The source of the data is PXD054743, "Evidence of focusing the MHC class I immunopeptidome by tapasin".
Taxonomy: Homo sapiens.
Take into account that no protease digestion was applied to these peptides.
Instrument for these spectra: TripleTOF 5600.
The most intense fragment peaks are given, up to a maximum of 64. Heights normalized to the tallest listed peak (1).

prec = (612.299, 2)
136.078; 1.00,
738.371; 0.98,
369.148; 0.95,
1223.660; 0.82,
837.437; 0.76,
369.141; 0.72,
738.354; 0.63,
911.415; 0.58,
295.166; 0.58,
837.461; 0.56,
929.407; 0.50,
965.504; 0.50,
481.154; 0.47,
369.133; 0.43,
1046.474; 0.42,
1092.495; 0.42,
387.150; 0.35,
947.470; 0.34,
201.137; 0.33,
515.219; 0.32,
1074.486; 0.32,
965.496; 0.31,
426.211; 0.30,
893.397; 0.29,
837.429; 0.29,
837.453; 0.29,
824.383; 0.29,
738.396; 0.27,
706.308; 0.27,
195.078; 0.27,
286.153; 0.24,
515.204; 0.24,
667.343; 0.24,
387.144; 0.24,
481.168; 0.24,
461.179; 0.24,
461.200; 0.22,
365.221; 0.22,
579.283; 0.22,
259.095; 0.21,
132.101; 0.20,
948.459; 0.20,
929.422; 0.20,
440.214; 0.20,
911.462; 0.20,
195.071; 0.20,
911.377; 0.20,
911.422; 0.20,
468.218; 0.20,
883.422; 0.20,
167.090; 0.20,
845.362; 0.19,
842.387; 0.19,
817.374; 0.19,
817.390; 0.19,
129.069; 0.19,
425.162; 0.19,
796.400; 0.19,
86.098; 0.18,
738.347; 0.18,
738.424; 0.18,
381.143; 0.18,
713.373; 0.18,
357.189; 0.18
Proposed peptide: EEQVARESYL
ID confidence: 99%
Cleavages seen: 8 of 9
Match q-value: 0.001
From protein: OTU domain-containing protein 5 (OTUD5, Q96G74)
Residues: 399-408
Species: Homo sapiens
Measured neutral mass: 1222.583 Da
Residues the ladder does not order: none
Peak identities: 132.101 is y1; 295.166 is y2; 667.343 is y5; 738.371 is y6; 837.453 is y7; 965.504 is y8; 259.095 is b2; 387.150 is b3; 357.189 is b6++; 842.387 is b7; 929.422 is b8; 1092.495 is b9; 369.141 is b3-H2O; 468.218 is b4-H2O; 824.383 is b7-H2O; 911.422 is b8-H2O; 1074.486 is b9-H2O; 86.098 is imm. L/I; 136.078 is imm. Y